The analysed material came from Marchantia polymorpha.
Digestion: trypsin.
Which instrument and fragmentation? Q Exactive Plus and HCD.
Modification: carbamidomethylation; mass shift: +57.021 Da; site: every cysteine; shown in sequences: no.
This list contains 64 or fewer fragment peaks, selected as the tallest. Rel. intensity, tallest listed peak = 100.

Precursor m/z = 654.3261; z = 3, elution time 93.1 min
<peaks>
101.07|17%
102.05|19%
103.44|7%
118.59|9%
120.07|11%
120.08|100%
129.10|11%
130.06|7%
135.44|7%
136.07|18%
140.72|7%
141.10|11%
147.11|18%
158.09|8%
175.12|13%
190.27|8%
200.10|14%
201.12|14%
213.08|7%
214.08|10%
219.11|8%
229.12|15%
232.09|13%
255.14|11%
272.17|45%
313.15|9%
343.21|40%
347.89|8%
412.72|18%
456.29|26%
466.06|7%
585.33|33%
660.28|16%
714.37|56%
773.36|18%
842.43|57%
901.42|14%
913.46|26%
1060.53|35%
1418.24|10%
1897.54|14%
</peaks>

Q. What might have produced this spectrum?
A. SGSVEEALQFAQEELAPR
Probability correct: 0.99

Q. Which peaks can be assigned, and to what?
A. 101.07 Q immonium | 102.05 E immonium | 120.08 F immonium | 158.09 y1-NH3+ | 175.12 y1+ | 200.10 int. AQ | 201.12 int. VE-CO | 214.08 b3-H2O+ | 219.11 int. FA | 229.12 int. VE | 232.09 b3+ | 255.14 y2-NH3+ | 272.17 y2+ | 313.15 b4-H2O+ | 343.21 y3+ | 412.72 y7-H2O++ | 456.29 y4+ | 585.33 y5+ | 660.28 b7+ | 714.37 y6+ | 773.36 b8+ | 842.43 y7+ | 901.42 b9+ | 913.46 y8+ | 1060.53 y9+

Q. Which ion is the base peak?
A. At m/z 120.08 the ion is F immonium, which denotes the immonium ion of phenylalanine.

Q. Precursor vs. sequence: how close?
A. The theoretical m/z is 654.3252, which gives an error of +1.4 ppm.

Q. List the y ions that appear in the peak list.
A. y1, y2, y3, y4, y5, y6, y7, y8 and y9.